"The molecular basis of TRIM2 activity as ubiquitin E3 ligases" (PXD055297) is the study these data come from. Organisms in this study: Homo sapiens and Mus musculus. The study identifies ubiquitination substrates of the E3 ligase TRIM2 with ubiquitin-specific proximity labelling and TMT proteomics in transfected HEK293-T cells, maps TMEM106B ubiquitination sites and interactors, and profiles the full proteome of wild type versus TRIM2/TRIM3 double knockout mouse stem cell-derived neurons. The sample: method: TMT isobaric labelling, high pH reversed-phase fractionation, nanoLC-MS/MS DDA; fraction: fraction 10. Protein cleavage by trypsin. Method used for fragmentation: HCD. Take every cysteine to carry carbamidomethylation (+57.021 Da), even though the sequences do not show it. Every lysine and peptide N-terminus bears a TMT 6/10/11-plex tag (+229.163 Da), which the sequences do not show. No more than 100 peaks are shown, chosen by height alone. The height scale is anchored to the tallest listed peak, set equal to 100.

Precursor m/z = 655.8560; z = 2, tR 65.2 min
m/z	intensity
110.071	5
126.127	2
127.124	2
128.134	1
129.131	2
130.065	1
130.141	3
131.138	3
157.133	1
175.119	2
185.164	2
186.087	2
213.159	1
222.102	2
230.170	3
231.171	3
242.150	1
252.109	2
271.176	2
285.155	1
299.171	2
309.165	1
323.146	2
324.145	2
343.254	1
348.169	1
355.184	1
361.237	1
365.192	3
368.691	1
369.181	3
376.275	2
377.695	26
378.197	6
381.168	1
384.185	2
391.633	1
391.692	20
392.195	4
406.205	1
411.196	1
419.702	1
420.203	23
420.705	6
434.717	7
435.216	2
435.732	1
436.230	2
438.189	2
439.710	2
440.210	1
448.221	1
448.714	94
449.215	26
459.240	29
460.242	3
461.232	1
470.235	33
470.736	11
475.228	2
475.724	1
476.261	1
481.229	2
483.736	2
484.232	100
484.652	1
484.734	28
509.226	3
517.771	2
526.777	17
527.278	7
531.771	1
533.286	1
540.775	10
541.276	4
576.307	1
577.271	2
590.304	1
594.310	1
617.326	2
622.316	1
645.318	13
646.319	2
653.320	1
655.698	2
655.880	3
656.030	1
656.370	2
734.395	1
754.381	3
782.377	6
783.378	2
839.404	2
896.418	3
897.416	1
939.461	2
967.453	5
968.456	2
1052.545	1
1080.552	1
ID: NDWHGGAIVL [0.99]
Mods: only the fixed ones; Theoretical neutral mass: 1309.6982 Da; Precursor mass error: -0.6 ppm; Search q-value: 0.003; Species: Mus musculus; Neutral mass: 1309.697 Da; Specificity: one end was not made by the enzyme; Order not fixed by the main ion series: N1-D2
Matched peaks: 110.07 = immonium H; 126.13 = reporter; 127.12 = reporter; 128.13 = reporter; 129.13 = reporter; 130.14 = reporter; 131.14 = reporter; 186.09 = internal GGA; 213.16 = y2-H2O; 230.17 = tag ion; 242.15 = internal GAI; 252.11 = internal HGG; 299.17 = internal GGAI; 323.15 = internal HGGA; 324.15 = internal WH; 381.17 = internal WHG; 411.20 = b5-H2O²⁺; 420.20 = b5²⁺; 420.71 = b5²⁺ isotope; 438.19 = internal WHGG; 439.71 = b6-H2O²⁺; 440.21 = b6-H2O²⁺ isotope; 448.71 = b6²⁺; 449.22 = b6²⁺ isotope; 459.24 = b2; 460.24 = b2 isotope; 475.23 = b7-H2O²⁺; 484.23 = b7²⁺; 484.73 = b7²⁺ isotope; 531.77 = b8-H2O²⁺; 540.78 = b8²⁺; 541.28 = b8²⁺ isotope; 590.30 = b9²⁺; 617.33 = a3; 645.32 = b3; 646.32 = b3 isotope; 754.38 = a4; 782.38 = b4; 783.38 = b4 isotope; 839.40 = b5; 896.42 = b6; 897.42 = b6 isotope; 939.46 = a7; 967.45 = b7; 968.46 = b7 isotope